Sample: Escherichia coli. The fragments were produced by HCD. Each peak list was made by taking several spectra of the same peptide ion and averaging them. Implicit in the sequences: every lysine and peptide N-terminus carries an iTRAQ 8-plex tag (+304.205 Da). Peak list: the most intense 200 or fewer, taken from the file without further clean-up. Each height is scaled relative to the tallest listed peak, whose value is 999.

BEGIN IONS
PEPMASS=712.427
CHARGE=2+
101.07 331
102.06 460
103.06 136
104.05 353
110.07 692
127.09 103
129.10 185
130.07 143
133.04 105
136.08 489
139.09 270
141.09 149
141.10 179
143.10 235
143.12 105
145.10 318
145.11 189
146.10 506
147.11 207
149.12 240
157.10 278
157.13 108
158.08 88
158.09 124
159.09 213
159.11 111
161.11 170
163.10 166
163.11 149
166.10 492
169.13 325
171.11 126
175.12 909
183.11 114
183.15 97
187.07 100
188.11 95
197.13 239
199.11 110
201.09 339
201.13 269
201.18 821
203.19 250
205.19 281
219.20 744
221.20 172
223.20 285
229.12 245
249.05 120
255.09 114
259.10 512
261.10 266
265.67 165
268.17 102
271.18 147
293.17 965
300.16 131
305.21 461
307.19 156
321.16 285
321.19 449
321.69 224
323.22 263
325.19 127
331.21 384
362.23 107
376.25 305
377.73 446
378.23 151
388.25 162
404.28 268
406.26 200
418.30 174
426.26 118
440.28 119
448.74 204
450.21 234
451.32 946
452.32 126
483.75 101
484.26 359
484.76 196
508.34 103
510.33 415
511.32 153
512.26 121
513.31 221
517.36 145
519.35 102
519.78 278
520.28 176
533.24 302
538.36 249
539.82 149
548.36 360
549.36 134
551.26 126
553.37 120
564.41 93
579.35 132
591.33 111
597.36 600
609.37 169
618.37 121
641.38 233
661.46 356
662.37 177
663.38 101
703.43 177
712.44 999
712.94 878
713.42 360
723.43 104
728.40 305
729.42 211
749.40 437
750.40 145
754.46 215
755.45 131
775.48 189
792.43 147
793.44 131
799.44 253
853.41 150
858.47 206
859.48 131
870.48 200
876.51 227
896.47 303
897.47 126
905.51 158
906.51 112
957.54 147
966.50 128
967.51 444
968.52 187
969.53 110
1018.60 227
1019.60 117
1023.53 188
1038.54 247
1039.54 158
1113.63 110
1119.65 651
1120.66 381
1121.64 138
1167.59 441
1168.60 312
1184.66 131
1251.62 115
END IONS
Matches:
- TLLEDFILR [0.90]
Modified residues: only the fixed ones
Formula: C59[13C]7H110N15[15N]O18
Share of listed intensity explained: 16%
Protein match: Catalase HPII (katE, P21179)
Taxon: Escherichia coli
Residues the ladder does not order: F6-L8
Ions assigned:
| m/z | ion |
|---|---|
| 175.12 | y1 |
| 548.36 | y4 |
| 663.38 | y5 |
| 792.43 | y6 |
| 905.51 | y7 |
| 1018.60 | y8 |
| 406.26 | b1 |
| 519.35 | b2 |
| 876.51 | b5 |
| 158.09 | y1-NH3 |
| 271.18 | y2-NH3 |
| 703.43 | p-H2O++ |
| 712.44 | p++ |
| 102.06 | imm(E) |
| 305.21 | intact tag |
| 549.36 | y4 M+1 |
| 712.94 | p++ M+1 |
| 793.44 | y6 M+1 |
| 906.51 | y7 M+1 |
| 1019.60 | y8 M+1 |